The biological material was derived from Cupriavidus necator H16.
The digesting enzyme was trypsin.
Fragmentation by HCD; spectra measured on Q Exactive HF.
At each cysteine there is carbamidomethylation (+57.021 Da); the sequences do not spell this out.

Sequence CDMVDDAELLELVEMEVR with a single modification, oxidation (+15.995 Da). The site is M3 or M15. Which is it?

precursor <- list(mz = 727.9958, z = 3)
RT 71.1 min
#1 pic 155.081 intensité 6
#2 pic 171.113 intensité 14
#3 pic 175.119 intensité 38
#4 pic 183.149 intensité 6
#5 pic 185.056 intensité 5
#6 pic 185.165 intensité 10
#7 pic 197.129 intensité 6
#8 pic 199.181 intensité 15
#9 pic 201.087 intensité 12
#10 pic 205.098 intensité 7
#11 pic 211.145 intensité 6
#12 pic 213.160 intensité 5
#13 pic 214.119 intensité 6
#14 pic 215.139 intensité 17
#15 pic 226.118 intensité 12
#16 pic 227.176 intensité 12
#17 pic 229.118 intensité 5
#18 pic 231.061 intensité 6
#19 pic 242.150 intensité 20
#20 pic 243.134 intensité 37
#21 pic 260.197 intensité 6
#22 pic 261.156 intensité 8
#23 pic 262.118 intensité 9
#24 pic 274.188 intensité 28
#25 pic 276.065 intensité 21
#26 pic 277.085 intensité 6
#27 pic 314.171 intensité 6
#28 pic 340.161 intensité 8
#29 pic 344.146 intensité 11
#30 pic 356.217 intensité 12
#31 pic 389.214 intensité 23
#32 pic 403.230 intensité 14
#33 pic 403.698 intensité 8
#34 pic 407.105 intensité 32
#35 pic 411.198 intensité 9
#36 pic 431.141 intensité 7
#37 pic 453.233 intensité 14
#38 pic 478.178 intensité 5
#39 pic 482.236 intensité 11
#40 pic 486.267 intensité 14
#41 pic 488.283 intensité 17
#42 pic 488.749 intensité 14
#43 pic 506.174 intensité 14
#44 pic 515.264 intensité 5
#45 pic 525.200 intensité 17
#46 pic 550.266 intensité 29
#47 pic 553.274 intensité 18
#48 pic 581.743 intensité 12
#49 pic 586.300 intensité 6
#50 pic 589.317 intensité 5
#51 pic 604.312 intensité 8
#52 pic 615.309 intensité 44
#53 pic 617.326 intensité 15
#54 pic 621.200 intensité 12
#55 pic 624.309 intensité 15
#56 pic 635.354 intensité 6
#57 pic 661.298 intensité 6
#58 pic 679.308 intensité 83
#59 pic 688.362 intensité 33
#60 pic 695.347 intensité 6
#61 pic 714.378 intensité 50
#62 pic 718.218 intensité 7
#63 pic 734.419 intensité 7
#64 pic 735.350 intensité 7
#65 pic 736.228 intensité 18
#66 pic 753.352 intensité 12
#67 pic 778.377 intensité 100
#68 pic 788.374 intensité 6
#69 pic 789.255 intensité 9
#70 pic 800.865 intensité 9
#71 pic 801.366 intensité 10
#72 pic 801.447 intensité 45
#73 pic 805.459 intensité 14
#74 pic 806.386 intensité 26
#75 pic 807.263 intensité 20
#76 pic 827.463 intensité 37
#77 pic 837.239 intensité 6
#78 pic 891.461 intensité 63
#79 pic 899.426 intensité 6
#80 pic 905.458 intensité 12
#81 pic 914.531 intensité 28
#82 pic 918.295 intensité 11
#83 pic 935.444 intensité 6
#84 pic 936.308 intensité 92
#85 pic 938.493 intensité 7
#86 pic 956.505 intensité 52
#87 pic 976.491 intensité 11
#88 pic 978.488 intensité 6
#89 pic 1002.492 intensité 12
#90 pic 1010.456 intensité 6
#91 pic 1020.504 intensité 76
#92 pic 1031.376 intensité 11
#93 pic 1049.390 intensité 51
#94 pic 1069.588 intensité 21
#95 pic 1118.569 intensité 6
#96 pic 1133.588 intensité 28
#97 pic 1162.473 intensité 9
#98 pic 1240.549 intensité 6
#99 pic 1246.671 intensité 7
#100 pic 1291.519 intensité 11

Checked against y5 at 679.308, y6 at 778.377 and b8 at 936.308: M15 fits, no fit for M3. M15 carries the modification: CDMVDDAELLELVEM(+15.99)EVR.

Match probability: 99%
Assignments: 175.12 = y1; 185.17 = LV-CO internal; 199.18 = LL-CO internal; 201.09 = AE internal; 213.16 = LV internal; 215.14 = EL-CO internal; 227.18 = LL internal; 229.12 = VE internal; 231.06 = DD internal; 243.13 = EL internal; 274.19 = y2; 276.07 = b2; 277.09 = EM(+15.99) internal; 314.17 = AEL internal; 340.16 = y5++; 356.22 = ELL internal; 403.23 = y3; 407.11 = b3; 431.14 = DDAE internal; 478.18 = a4; 486.27 = y4-CH4SO; 506.17 = b4; 550.27 = y4; 615.31 = y5-CH4SO; 621.20 = b5; 661.30 = y5-H2O; 679.31 = y5; 688.36 = y11++; 714.38 = y6-CH4SO; 718.22 = b6-H2O; 736.23 = b6; 778.38 = y6; 789.26 = b7-H2O; 807.26 = b7; 827.46 = y7-CH4SO; 891.46 = y7; 918.30 = b8-H2O; 936.31 = b8; 956.51 = y8-CH4SO; 1002.49 = y8-H2O; 1020.50 = y8; 1031.38 = b9-H2O; 1049.39 = b9; 1069.59 = y9-CH4SO; 1133.59 = y9; 1162.47 = b10; 1246.67 = y10; 1291.52 = b11